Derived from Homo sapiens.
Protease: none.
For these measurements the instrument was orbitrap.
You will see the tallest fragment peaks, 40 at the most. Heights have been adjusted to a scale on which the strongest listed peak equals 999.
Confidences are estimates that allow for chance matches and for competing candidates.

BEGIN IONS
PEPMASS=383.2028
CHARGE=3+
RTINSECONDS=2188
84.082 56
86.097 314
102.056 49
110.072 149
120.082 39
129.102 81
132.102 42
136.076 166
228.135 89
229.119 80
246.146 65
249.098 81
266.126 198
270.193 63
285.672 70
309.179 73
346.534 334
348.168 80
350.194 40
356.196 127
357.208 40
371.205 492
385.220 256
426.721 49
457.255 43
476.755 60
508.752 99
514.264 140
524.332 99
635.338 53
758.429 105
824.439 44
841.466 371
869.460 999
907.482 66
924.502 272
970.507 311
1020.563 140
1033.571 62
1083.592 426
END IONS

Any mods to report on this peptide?
Yes. Modification(s): oxidation on M8.

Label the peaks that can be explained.
132.102 y1 +L; 270.193 b2 +RL; 385.220 b3 +D; 514.264 b4 +E; 371.205 b6^2 +AR; 869.460 b7 +Q; 508.752 b8^2 +M[+15.9949]; 426.721 b7-NH3^2; 841.466 a7; 86.097 Imm-L/I; 102.056 Imm-E

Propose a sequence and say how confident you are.
RLDEARQM[+15.9949]L - secure